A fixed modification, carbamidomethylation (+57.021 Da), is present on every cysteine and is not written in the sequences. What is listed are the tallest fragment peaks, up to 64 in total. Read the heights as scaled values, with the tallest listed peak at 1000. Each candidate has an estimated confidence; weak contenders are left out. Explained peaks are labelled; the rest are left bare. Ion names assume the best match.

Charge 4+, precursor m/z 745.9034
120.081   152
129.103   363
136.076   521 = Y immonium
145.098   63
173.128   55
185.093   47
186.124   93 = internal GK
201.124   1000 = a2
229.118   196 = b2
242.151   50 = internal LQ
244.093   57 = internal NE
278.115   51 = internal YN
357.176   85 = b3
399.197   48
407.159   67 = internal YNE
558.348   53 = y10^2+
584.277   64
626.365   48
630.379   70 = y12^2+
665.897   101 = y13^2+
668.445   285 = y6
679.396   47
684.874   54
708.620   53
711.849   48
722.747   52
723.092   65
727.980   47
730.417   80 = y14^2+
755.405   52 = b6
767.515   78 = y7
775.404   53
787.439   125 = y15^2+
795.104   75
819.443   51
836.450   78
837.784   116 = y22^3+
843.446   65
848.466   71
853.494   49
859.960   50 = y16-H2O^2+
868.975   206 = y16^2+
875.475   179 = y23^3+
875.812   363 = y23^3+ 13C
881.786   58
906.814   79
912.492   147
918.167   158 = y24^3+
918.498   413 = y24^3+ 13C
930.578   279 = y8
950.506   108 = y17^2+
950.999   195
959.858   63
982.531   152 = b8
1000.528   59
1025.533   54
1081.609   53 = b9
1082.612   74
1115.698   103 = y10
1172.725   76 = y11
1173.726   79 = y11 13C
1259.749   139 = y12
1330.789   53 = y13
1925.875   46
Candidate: DLQLERINVYYNEASGGKYVPRAILV
Assignment confidence: almost certain
Competing matches: none found
PTMs: none
Calculated mass: 2979.5818 Da
Error: +0.9 ppm
Bonds covered: 16 of 25
Observed mass: 2979.584 Da
Order taken from the database: D1-L2, E5-R6, I7-N8, G17-K18, P21-V26

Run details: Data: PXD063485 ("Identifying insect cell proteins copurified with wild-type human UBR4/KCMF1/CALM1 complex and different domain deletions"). Sample origin: Trichoplusia ni. Sample details: strain: High Five cells; material: purified recombinant human UBR4/KCMF1/CALM1 complex with copurified insect proteins; extract: HisTrap affinity and size-exclusion purification. Digestion was done with Asp-N. Fragment spectra were generated by HCD and measured on Orbitrap Exploris 480.